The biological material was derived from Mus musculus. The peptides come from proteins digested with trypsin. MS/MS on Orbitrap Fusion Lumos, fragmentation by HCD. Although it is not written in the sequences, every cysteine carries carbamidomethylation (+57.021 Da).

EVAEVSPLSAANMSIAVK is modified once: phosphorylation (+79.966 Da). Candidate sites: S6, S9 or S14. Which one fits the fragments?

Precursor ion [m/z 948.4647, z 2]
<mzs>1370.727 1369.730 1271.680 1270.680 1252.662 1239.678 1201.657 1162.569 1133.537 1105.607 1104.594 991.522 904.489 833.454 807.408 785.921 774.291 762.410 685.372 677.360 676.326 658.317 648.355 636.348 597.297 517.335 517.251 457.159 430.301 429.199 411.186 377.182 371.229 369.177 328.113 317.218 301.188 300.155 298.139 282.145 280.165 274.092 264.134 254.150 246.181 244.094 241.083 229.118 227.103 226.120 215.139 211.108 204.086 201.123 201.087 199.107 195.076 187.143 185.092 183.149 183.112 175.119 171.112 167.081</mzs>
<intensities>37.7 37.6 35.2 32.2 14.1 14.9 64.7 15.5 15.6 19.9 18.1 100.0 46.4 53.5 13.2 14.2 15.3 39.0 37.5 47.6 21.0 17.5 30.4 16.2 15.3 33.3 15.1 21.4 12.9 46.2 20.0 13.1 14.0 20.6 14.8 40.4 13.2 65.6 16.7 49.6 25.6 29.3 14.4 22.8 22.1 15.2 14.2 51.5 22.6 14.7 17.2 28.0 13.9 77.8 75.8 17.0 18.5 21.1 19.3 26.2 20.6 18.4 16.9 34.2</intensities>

For y10 at 991.522 and y12 at 1201.657, S6 gives a match and placement on S9 gives none. Fits S6, not S14: y8 at 833.454, y10 at 991.522 and y12 at 1201.657. Result: site S6, EVAEVS(ph)PLSAANMSIAVK.

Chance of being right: 0.99
Assigned peaks:
mz,ion
171.112,VA internal
201.087,AE internal
201.123,a2
211.108,b2-H2O
229.118,b2
246.181,y2
282.145,b3-H2O
300.155,b3
317.218,y3
371.229,SIAV internal
411.186,b4-H2O
429.199,b4
430.301,y4
517.335,y5
676.326,y13-NH3++
685.372,y14-H3PO4++
762.410,y7
833.454,y8
904.489,y9
991.522,y10
1201.657,y12
1270.680,y13-H3PO4
1271.680,y13-H3PO4 M+1